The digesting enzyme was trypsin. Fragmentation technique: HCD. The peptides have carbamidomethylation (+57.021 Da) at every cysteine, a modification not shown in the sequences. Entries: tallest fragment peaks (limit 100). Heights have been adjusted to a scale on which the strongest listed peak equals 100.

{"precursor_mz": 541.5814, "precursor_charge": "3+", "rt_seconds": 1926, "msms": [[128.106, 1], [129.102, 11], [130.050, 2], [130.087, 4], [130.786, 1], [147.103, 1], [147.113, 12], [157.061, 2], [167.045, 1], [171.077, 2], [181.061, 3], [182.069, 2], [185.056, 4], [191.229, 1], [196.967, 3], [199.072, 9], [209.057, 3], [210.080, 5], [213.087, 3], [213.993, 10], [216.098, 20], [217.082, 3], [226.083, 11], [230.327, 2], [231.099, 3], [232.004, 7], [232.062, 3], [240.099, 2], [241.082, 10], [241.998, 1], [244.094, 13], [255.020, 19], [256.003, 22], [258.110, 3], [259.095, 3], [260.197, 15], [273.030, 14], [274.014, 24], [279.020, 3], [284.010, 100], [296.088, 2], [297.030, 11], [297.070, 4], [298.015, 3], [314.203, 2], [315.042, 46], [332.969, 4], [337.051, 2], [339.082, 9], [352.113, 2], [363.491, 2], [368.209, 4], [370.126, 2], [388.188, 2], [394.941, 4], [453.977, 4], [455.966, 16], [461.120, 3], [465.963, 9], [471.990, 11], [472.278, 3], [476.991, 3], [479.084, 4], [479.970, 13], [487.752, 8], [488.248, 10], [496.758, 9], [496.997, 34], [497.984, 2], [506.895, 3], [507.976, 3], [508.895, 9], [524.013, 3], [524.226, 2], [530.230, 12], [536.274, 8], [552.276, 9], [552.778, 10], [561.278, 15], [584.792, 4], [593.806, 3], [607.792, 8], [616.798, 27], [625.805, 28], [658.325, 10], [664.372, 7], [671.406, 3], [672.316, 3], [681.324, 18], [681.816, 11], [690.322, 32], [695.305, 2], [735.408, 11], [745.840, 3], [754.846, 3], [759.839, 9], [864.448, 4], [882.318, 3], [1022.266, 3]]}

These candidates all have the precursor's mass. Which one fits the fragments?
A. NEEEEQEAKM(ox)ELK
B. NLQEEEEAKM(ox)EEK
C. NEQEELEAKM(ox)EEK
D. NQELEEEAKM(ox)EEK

Choose A, NEEEEQEAKM(ox)ELK.

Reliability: very strong, 99%
Identified fragments:
y1-H2O 129.102
y1-NH3 130.087
y1 147.113
a2 216.098
b2-H2O 226.083
b2 244.094
y2 260.197
y6 2+ 368.209
y4-CH4SO 472.278
y8-H2O 2+ 487.752
y8-NH3 2+ 488.248
y8 2+ 496.758
y4 536.274
y9-H2O 2+ 552.276
y9-H2O 2+ M+1 552.778
y9 2+ 561.278
y10-CH4SO 2+ 593.806
y10-H2O 2+ 616.798
y10 2+ 625.805
y11-CH4SO 2+ 658.325
y5 664.372
y6-CH4SO 671.406
y11-H2O 2+ 681.324
y11-NH3 2+ 681.816
y11 2+ 690.322
y6 735.408
y12-H2O 2+ 745.840
y12 2+ 754.846
y7 864.448